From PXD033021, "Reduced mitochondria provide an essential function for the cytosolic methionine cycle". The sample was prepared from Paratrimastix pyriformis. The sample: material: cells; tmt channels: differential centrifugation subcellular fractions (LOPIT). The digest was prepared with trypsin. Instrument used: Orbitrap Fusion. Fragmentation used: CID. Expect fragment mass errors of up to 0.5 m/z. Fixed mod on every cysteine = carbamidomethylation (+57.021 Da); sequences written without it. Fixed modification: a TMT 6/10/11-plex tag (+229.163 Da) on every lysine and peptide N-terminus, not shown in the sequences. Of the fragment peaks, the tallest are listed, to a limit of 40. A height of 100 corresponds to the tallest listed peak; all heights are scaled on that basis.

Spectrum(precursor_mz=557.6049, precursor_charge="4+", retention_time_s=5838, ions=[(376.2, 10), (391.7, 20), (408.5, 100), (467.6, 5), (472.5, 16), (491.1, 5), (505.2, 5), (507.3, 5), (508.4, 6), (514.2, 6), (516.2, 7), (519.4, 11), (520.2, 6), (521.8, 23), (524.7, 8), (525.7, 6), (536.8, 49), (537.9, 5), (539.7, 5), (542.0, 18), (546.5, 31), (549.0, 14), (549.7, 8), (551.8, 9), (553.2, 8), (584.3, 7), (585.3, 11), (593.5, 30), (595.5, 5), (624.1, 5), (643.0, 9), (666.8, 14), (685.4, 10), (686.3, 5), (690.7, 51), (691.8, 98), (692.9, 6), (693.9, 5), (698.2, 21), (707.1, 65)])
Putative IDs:
* KLDQVFGTFKK (near certain)
Modifications: only the fixed ones | Chemical formula: C94[13C]16H179N19[15N]4O24 | Calculated monoisotopic mass: 2226.3912 Da | Error: -0.3 ppm | Matched intensity: 36% | Bonds covered: 5 of 10 | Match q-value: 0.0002 | Taxon: Paratrimastix pyriformis | Order taken from the database: K1-D3, G7-K10
Peak labels:
376.2	y(1)
593.5	y(6)^2+
643.0	y(7)^2+
707.1	y(8)^2+
408.5	b(3)^2+
472.5	b(4)^2+
521.8	b(5)^2+
595.5	b(6)^2+